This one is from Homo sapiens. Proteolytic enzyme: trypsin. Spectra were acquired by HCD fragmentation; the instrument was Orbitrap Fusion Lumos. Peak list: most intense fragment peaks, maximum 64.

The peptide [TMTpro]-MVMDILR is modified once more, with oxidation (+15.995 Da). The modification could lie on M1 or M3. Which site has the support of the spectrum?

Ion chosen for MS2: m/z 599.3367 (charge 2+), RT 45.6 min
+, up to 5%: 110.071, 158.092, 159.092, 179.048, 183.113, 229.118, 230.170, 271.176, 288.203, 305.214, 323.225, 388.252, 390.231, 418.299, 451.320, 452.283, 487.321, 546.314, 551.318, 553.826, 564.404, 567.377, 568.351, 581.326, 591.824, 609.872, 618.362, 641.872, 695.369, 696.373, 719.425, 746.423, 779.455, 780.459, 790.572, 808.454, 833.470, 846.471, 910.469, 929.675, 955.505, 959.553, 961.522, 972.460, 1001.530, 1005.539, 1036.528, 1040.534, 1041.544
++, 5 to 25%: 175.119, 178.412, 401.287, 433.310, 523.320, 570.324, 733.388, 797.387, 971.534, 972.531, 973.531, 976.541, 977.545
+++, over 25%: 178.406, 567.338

The ion evidence from b2 at 551.318 and y6 at 746.423 matches a modified M1 and not a modification on M3. Modified at M1: [TMTpro]-M[Oxidation]VMDILR.

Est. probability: 99%
Fragment assignments: {"y1-NH3": 158.092, "y1": 175.119, "y2-NH3": 271.176, "y2": 288.203, "intact tag": 305.214, "y3": 401.287, "b2-CH4SO": 487.321, "a2": 523.320, "b2": 551.318, "prec-CH4SO 2+": 567.338, "b3-CH4SO": 618.362, "b4-CH4SO": 733.388, "y6": 746.423, "b4": 797.387, "b5-CH4SO": 846.471, "b5": 910.469, "b6-CH4SO": 959.553, "b6-H2O": 1005.539}